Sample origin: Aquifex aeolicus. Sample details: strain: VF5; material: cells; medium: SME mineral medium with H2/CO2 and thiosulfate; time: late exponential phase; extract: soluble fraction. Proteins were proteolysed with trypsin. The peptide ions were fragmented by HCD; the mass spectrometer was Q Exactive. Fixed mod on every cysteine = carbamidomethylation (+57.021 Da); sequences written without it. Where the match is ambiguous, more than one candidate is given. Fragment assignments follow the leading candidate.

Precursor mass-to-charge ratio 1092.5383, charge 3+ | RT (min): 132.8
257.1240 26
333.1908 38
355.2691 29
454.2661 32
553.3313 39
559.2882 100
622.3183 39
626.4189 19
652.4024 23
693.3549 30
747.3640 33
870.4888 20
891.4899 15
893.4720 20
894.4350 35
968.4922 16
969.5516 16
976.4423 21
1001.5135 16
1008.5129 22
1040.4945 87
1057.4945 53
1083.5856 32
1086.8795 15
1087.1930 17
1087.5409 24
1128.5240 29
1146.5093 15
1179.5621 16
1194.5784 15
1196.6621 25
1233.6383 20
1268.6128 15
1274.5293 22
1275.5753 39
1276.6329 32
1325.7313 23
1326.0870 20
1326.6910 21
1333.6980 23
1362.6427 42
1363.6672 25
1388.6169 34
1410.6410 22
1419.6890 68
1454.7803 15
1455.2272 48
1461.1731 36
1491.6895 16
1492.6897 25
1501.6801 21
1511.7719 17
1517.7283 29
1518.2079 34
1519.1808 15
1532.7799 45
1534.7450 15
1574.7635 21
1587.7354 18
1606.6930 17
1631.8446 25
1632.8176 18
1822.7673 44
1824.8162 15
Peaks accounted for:
| m/z | ion |
|---|---|
| 333.1908 | y2 |
| 559.2882 | y4 |
| 747.3640 | y6 |
| 894.4350 | y7 |
| 1057.4945 | y8 |
| 1128.5240 | y9 |
| 1362.6427 | y11 |
| 1491.6895 | y12 |
| 1606.6930 | y13 |
| 1822.7673 | y15 |
| 1410.6410 | y24++ |
| 1461.1731 | y25++ |
| 1517.7283 | y26++ |
| 355.2691 | b3 |
| 626.4189 | b6 |
| 870.4888 | b8 |
| 969.5516 | b9 |
| 1083.5856 | b10 |
| 1325.7313 | b12 |
| 1194.5784 | y20-H2O++ |
| 1086.8795 | precursor-NH3+++ |
| 1492.6897 | y12 iso1 |
Rank 1: KLITGIEDVNIEKSEDESFAYFSTPEWK
Confidence: 0.99
Error: +0.3 ppm
Share of listed intensity explained: 38%
Bond coverage: 18 of 27
From protein: Beta sliding clamp (dnaN, O67725)
Protein positions: 199-226
Protein's organism: Aquifex aeolicus